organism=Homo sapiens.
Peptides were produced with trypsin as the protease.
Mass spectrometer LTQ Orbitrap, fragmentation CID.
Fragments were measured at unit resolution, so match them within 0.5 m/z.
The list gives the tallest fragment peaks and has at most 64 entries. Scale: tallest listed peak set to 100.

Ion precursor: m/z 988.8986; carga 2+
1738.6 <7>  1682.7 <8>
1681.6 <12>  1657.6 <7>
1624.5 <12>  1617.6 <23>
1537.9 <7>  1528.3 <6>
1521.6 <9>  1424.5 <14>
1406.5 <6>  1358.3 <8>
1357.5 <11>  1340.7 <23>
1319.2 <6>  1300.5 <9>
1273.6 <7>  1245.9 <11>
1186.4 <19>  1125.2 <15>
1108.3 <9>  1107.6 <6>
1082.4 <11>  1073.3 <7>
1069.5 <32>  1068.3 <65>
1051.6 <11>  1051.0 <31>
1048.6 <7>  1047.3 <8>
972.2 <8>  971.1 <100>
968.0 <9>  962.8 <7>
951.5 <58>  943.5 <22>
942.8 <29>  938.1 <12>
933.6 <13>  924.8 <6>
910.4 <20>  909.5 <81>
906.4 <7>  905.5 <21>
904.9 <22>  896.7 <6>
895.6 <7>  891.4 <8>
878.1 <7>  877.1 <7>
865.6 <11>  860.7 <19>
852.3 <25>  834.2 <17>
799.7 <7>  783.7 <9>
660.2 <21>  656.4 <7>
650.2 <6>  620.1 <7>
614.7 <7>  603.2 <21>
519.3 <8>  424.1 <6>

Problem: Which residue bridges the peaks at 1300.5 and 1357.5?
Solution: Observed 57.0, residue mass 57.0, matched to glycine (G).

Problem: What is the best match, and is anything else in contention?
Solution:
1. NMGGPYGGGNYGPGGSGGSGGYG	secure, 99%

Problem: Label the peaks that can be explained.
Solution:
m/z 852.3: y11
m/z 909.5: y12
m/z 1186.4: y14
m/z 1300.5: y16
m/z 1357.5: y17
m/z 1617.6: y19
m/z 620.1: b6
m/z 1068.3: b11
m/z 1125.2: b12
m/z 1624.5: b19
m/z 1681.6: b20
m/z 1738.6: b21
m/z 834.2: y11-H2O
m/z 891.4: y12-H2O
m/z 1657.6: y20-NH3
m/z 603.2: b6-NH3
m/z 660.2: b7-NH3
m/z 1108.3: b12-NH3
m/z 1406.5: b16-NH3
m/z 877.1: a10
m/z 910.4: y12 13C
m/z 1069.5: b11 13C
m/z 1358.3: y17 13C
m/z 1682.7: b20 13C